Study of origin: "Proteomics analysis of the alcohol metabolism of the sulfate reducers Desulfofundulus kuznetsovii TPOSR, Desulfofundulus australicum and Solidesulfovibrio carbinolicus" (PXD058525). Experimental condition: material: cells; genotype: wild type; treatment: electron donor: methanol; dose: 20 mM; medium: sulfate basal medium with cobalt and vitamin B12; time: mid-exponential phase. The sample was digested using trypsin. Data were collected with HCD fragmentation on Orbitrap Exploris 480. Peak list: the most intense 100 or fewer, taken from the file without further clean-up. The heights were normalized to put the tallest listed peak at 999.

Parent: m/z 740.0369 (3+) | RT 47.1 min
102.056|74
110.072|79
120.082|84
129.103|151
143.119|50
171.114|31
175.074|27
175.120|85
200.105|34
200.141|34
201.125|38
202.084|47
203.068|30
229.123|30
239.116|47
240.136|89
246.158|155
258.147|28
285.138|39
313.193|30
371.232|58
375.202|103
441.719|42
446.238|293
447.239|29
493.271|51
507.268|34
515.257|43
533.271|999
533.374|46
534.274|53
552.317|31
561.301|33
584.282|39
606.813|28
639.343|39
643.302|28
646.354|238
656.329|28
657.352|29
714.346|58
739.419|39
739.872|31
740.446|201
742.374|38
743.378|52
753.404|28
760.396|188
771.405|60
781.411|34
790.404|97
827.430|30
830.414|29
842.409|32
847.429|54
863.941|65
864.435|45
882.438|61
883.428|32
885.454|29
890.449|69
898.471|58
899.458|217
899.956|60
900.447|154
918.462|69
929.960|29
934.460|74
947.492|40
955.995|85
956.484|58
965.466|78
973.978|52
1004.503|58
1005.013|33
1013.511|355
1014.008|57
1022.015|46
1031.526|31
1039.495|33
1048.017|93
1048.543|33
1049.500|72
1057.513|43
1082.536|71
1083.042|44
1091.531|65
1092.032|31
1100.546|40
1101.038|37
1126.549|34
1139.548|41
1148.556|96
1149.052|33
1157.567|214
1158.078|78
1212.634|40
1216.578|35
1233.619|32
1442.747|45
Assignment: EKLGAASNELAQMVHFALDSS (prob. 0.99)
Precursor mass error: +6.9 ppm; Matched intensity: 31%; Bond coverage: 12 of 20; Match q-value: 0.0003; Neutral mass: 2217.089 Da; Termini: one end was not made by the enzyme
Ions assigned: 258.147 (b2); 371.232 (b3); 657.352 (b7); 771.405 (b8); 900.447 (b9); 1013.511 (b10); 507.268 (b10++); 1212.634 (b12); 606.813 (b12++); 1442.747 (b14); 790.404 (b15++); 863.941 (b16++); 899.458 (b17++); 955.995 (b18++); 175.074 (y2-H2O); 240.136 (b2-H2O); 552.317 (b6-H2O); 639.343 (b7-H2O); 753.404 (b8-H2O); 882.438 (b9-H2O); 883.428 (b9-NH3); 441.719 (b9-H2O++); 781.411 (b15-H2O++); 890.449 (b17-H2O++); 947.492 (b18-NH3++); 1004.503 (b19-H2O++); 1048.017 (b20-H2O++); 102.056 (a1); 200.105 (int. GAA); 110.072 (immonium H); 120.082 (immonium F); 864.435 (b16++ isotope); 899.956 (b17++ isotope); 1005.013 (b19-H2O++ isotope)